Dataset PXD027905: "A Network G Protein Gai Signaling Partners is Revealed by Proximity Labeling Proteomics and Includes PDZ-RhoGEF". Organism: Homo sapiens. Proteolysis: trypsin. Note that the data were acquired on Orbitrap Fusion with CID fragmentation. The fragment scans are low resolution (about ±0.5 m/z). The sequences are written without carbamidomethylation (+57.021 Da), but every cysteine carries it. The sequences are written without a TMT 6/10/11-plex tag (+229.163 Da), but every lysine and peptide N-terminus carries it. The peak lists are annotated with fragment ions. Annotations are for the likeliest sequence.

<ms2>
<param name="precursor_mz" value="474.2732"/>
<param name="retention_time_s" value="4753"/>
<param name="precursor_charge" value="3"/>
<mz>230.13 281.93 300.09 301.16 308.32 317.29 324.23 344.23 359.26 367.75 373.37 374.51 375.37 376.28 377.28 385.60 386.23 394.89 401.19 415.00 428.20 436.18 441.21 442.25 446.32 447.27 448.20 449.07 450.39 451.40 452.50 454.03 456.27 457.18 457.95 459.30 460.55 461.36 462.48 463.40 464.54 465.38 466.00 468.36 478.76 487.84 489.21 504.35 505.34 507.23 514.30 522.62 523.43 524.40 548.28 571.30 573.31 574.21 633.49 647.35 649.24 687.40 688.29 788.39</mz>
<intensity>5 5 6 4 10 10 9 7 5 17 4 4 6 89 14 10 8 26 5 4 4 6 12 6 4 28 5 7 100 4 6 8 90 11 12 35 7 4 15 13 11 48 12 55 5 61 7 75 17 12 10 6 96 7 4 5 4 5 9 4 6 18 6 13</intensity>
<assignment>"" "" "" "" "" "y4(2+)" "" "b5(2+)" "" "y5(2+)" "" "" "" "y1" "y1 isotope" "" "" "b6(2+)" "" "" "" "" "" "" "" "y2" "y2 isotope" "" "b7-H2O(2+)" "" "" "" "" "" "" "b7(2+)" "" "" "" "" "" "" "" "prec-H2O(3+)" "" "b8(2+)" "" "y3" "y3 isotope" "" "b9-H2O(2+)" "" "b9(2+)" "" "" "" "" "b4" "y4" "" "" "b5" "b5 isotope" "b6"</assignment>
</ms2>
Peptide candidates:
  EGSALTEGAK (confidence 0.99)
Formula: C55[13C]8H107N13[15N]2O21
Monoisotopic mass: 1419.7975 Da
Cleavages seen: 6 of 9
Source protein: Band 4.1-like protein 3 (EPB41L3, Q9Y2J2)
Residues: 893-902
Taxon: Homo sapiens
Neutral mass: 1419.798 Da